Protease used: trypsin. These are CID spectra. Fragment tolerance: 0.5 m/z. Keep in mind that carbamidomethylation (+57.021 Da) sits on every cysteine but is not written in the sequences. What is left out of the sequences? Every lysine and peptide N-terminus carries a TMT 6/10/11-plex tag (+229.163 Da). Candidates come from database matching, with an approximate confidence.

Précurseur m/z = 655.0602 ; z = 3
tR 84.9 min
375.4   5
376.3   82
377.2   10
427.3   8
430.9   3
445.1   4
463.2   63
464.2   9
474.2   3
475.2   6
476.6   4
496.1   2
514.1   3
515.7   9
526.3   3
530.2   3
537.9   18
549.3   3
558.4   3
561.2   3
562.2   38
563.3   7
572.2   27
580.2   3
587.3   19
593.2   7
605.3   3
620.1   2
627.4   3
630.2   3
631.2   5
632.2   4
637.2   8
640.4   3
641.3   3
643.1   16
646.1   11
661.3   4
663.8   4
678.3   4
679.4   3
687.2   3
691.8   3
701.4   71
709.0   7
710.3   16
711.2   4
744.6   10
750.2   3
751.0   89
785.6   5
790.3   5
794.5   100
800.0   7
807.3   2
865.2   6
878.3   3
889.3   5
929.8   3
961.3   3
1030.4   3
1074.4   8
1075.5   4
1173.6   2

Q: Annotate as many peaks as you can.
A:
376.3,y1
463.2,y2
562.2,y3
661.3,y4
790.3,y5
530.2,y8^2+
627.4,y10^2+
710.3,b4
807.3,b5
961.3,b7
1074.4,b8
537.9,b8^2+
1173.6,b9
587.3,b9^2+
751.0,b12^2+
794.5,b13^2+
377.2,y1 iso1
464.2,y2 iso1
711.2,b4 iso1
1075.5,b8 iso1

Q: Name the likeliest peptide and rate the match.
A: IGYFPPGIVEVVSK
Estimated probability: 99%

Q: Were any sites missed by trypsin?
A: No missed sites.

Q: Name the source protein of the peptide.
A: Caskin-2 (CASKIN2, Q8WXE0), residues 334 to 347.